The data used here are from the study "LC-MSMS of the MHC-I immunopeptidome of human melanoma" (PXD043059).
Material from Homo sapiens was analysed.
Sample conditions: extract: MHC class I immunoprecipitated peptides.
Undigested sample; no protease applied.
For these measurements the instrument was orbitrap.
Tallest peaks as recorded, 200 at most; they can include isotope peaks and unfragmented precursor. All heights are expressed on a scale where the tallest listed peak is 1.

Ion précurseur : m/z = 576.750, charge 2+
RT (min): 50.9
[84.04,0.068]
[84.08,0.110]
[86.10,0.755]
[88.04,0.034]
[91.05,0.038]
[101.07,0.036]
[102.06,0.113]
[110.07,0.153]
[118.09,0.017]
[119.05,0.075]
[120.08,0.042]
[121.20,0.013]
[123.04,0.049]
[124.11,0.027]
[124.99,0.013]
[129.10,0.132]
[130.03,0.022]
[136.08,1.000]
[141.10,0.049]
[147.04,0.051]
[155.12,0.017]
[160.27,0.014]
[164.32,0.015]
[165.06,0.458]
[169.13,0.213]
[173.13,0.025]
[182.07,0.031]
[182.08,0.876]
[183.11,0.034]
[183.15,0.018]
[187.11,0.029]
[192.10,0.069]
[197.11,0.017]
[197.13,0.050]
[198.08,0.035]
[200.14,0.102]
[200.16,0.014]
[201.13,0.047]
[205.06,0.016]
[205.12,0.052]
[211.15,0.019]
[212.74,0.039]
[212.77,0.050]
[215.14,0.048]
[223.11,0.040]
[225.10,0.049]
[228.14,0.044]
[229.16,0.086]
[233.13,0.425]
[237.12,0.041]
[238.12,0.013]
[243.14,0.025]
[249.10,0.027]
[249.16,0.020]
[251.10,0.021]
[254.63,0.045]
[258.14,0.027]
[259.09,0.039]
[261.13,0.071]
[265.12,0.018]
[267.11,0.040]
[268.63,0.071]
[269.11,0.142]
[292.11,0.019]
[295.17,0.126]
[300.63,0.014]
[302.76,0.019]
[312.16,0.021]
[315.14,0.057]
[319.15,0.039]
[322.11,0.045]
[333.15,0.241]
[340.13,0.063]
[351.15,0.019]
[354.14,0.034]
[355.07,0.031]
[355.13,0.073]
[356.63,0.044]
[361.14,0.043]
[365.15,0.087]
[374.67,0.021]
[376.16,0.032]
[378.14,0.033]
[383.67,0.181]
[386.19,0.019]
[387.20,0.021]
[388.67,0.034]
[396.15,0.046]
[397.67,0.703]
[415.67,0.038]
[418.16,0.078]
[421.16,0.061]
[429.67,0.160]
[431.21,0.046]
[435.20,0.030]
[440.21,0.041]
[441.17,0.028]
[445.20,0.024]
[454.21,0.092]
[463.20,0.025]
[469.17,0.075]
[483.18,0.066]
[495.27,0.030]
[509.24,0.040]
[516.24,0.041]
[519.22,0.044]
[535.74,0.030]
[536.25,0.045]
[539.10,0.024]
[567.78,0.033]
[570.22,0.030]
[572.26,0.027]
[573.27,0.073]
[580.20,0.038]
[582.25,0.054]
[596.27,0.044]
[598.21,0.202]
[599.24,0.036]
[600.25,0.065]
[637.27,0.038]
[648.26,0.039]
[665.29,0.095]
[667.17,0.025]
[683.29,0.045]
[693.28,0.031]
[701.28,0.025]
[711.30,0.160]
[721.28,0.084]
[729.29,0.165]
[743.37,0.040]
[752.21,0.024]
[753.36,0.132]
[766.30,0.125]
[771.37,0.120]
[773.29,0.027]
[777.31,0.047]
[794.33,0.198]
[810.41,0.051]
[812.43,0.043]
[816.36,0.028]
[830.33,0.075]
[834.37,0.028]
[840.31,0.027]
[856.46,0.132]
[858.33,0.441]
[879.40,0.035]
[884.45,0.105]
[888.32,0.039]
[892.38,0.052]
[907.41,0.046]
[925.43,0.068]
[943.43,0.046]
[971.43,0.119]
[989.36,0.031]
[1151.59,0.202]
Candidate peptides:
  M(+15.99)LDSHEELY - 0.99
Molecular formula: C49H73N11O19S
Monoisotopic mass: 1151.4805 Da
Intensity explained: 42%
Organism: Homo sapiens
Residues the ladder does not order: M1-L2, S4-H5
Interpreted peaks:
- y1, 182.08
- y2, 295.17
- y7, 892.38
- b2, 261.13
- b3, 376.16
- b5, 600.25
- b5++, 300.63
- b6, 729.29
- b6++, 365.15
- b7, 858.33
- b7++, 429.67
- b2-CH4SO, 197.13
- b3-CH4SO, 312.16
- b5-CH4SO, 536.25
- b6-CH4SO, 665.29
- b7-CH4SO, 794.33
- a2, 233.13
- a5, 572.26
- a7, 830.33
- int(DSH-H2O), 322.11
- int(DSH), 340.13
- int(SHE), 354.14
- int(HEE), 396.15
- int(DSHE), 469.17
- int(SHEE), 483.18
- int(HEEL), 509.24
- imm. E-H2O, 84.04
- imm. L/I, 86.10
- imm. D, 88.04
- imm. E, 102.06
- imm. H, 110.07
- imm. Y, 136.08